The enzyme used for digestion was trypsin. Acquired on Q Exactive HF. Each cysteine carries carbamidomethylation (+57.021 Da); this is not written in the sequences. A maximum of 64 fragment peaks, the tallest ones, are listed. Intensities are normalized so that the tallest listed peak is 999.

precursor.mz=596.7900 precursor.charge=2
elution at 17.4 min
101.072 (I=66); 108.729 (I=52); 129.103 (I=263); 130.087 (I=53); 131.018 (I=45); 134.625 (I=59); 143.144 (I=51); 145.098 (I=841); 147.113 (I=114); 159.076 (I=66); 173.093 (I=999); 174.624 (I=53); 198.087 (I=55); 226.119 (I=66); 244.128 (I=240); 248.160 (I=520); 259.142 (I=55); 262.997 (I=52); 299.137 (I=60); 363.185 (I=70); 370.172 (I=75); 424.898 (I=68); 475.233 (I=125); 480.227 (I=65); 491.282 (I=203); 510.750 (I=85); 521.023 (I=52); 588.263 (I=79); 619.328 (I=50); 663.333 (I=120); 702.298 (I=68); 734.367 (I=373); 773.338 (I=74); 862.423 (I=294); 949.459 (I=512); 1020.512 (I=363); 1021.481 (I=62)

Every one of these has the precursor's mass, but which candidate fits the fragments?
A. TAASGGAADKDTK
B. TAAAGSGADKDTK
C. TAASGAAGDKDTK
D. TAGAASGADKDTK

C.

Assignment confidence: 90%
Peak annotations:
y1-H2O 129.103
y1-NH3 130.087
a2 145.098
y1 147.113
int. AS 159.076
b2 173.093
b3-H2O 226.119
b3 244.128
y2 248.160
y3 363.185
b5-H2O 370.172
y10 2+ 475.233
y4 491.282
y11 2+ 510.750
y6 663.333
b9 702.298
y7 734.367
y9 862.423
y10 949.459
y11 1020.512